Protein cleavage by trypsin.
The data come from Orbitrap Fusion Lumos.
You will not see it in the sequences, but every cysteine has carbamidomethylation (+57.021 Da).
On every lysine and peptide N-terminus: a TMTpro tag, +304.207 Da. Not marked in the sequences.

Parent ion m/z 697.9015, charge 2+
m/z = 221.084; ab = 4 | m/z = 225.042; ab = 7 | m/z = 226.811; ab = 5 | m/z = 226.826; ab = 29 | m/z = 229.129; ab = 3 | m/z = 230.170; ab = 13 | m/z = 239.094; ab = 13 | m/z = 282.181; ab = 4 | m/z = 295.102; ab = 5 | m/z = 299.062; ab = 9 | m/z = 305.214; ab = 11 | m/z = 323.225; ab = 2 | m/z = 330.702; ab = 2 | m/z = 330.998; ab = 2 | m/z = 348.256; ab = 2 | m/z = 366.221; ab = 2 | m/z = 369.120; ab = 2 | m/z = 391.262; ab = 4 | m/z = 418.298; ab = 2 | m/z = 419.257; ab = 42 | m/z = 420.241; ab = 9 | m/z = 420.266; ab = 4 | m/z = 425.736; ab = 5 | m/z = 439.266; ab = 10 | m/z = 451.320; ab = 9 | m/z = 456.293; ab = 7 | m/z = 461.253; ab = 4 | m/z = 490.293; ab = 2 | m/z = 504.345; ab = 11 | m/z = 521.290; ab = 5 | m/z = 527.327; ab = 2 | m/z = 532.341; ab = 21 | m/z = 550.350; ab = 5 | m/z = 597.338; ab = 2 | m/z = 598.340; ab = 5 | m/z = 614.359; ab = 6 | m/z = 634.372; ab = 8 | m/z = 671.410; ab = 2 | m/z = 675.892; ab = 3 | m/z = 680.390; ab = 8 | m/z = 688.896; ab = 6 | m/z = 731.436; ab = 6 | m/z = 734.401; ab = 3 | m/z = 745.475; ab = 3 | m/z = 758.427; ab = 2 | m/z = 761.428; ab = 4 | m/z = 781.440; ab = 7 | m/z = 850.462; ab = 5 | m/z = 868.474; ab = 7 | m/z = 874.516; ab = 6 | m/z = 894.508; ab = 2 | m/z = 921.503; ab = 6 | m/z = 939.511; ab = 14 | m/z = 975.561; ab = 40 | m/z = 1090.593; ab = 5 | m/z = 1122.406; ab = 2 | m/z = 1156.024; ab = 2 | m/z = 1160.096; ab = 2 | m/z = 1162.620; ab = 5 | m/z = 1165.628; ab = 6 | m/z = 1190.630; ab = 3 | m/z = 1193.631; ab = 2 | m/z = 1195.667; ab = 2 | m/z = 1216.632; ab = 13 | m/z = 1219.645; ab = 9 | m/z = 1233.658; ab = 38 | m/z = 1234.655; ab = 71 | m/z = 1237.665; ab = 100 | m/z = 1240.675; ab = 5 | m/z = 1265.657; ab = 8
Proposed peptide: DTLFSAPIAR 0.99
Mods: only the fixed ones
Molecular formula: C57[13C]7H104N14[15N]2O18
Mass error: -0.4 ppm
Bonds covered: 6 of 9
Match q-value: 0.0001
Precursor neutral mass: 1393.788 Da
Annotation: 456.29 is y4, 527.33 is y5, 614.36 is y6, 761.43 is y7, 874.52 is y8, 975.56 is y9, 420.24 is b1, 521.29 is b2, 634.37 is b3, 781.44 is b4, 868.47 is b5, 939.51 is b6, 229.13 is y2-NH3, 439.27 is y4-NH3, 597.34 is y6-NH3, 850.46 is b5-H2O, 921.50 is b6-H2O, 688.90 is parent-H2O(2+), 282.18 is int. API, 305.21 is whole tag